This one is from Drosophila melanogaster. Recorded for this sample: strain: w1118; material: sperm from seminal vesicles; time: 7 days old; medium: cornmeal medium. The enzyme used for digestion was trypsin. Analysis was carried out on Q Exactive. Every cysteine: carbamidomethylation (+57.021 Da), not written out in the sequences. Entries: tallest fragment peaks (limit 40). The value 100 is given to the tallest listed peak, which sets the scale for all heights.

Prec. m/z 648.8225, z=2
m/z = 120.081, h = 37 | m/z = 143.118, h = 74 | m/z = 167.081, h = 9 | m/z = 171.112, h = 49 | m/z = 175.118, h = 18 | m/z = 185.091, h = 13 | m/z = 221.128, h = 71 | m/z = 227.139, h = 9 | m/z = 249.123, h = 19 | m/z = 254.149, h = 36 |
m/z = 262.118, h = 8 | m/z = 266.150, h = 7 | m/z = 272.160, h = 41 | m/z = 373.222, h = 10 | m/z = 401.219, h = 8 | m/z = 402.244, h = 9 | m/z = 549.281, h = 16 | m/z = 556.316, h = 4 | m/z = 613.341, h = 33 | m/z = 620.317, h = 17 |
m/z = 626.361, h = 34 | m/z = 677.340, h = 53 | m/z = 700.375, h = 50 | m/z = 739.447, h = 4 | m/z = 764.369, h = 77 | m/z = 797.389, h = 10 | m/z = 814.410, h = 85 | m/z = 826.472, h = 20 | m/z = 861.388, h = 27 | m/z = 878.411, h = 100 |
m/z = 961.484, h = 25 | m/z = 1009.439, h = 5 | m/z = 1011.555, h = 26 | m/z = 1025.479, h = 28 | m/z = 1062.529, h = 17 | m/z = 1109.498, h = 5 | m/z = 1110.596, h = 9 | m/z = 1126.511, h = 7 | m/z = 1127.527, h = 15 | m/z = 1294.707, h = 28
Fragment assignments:
y1	175.118
y3	402.244
y4	549.281
y5	620.317
y6	677.340
y7	764.369
y8	878.411
y9	1025.479
b2	171.112
b3	272.160
b10	1009.439
y5-CH4SO	556.316
y6-CH4SO	613.341
y7-CH4SO	700.375
y8-CH4SO	814.410
y8-NH3	861.388
y9-CH4SO	961.484
y10-CH4SO	1062.529
y10-NH3	1109.498
b3-H2O	254.149
b4-H2O	401.219
a2	143.118
internal-TF-CO	221.128
internal-TF	249.123
internal-FN	262.118
Imm-F	120.081
Candidates, best first:
1) GITFNSGAM(+15.99)NLR - 99%
Formula: C54H89N17O18S; Monoisotopic mass: 1295.6292 Da; Precursor error: +0.9 ppm; Explained intensity: 82%; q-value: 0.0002; Protein: Cytosol aminopeptidase (S-Lap4, Q95R35); Neutral mass: 1295.630 Da; Order not shown by the fragments: G1-I2